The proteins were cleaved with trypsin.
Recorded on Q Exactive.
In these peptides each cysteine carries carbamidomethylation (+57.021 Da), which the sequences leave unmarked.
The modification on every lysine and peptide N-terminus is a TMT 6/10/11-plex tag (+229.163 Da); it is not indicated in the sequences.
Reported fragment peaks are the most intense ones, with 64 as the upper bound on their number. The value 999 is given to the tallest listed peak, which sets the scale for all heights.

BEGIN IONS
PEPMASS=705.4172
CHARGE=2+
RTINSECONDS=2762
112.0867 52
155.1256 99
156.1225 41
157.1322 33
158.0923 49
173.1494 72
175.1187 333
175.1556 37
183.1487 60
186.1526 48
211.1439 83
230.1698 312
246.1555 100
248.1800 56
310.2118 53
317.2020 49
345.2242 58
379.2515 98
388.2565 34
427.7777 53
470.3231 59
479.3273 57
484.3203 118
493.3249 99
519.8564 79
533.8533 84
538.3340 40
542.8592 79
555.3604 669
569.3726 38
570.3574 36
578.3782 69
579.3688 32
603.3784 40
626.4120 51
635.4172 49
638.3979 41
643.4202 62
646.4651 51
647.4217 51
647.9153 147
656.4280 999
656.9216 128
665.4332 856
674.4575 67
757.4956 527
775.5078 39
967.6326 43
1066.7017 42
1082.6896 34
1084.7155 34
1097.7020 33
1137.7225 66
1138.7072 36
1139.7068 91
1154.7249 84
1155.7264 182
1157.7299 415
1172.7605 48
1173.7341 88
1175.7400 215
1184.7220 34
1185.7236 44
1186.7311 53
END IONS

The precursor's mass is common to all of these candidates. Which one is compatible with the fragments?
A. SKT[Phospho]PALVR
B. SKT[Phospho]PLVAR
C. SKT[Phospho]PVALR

Which one? B, SKT[Phospho]PLVAR. b and y ions that find a matching peak: 4 for A, 6 for B and 4 for C.

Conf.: confident
Fragment matches: 175.1187 [y1]; 246.1555 [y2]; 345.2242 [y3]; 555.3604 [y5]; 317.2020 [b1]; 674.4575 [b2]; 158.0923 [y1-NH3]; 538.3340 [y5-NH3]; 638.3979 [y6-H3PO4]; 757.4956 [b3-H3PO4]; 427.7777 [b4-H3PO4(2+)]; 967.6326 [b5-H3PO4]; 484.3203 [b5-H3PO4(2+)]; 1066.7017 [b6-H3PO4]; 533.8533 [b6-H3PO4(2+)]; 569.3726 [b7-H3PO4(2+)]; 646.4651 [a2]; 656.4280 [parent-H3PO4(2+)]; 183.1487 [int(PL-CO)]; 211.1439 [int(PL)]; 310.2118 [int(PLV)]; 112.0867 [R-NH3 immonium]; 230.1698 [whole tag]